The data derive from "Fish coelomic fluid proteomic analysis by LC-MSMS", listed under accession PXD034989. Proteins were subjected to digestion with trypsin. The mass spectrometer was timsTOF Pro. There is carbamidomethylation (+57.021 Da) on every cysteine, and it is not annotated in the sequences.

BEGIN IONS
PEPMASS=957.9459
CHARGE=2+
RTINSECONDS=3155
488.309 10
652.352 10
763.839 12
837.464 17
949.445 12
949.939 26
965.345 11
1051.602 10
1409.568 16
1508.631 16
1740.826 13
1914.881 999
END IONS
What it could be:
- SSCYDHNTITFTVIEK: 90%
Modified residues: only the fixed ones; Matched intensity: 99%; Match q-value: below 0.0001; Measured neutral mass: 1913.877 Da; Stretches of unproven order: C3-N7, T10-T12, I14-K16
Marked peaks:
488.31: y4
837.46: y7
1051.60: y9
1740.83: y14
965.35: b8
763.84: b13^2+
1409.57: b12-H2O
1508.63: b13-H2O
949.45: precursor-NH3^2+
1914.88: precursor
949.94: precursor-NH3^2+ 13C